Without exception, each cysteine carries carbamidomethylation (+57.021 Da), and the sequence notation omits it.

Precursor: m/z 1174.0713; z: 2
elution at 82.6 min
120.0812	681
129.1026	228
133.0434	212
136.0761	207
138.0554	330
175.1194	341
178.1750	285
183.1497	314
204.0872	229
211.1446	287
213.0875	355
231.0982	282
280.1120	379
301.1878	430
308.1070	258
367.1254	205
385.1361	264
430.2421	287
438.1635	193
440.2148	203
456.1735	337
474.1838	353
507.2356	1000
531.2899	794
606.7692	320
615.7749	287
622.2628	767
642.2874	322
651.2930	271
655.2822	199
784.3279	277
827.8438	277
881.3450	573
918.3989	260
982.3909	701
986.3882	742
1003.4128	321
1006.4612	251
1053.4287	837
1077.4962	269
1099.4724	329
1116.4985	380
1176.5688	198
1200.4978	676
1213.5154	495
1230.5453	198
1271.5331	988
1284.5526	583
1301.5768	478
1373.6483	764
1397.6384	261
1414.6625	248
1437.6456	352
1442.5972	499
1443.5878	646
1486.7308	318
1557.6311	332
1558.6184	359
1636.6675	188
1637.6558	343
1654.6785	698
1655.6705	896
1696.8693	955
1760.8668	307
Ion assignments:
y1 +R: 175.1194
y4 +PSA: 430.2421
y5 +T: 531.2899
y9: 1006.4612
y10 +A: 1077.4962
y11 +V: 1176.5688
y14 +GGM(ox): 1437.6456
y17 +PII: 1760.8668
b2 +TE: 231.0982
b5 +GAD: 474.1838
y8-NH3: 918.3989
y14-CH4SO: 1373.6483
y15-CH4SO: 1486.7308
y17-CH4SO: 1696.8693
b2-H2O: 213.0875
b5-H2O: 456.1735
Possible identities: {"TEGADIPIIGGM(ox)VAAW(diox)ADTPSAR": 0.40}

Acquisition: Digestion of the proteins employed trypsin. Run on Orbitrap Fusion Lumos, fragmented with HCD.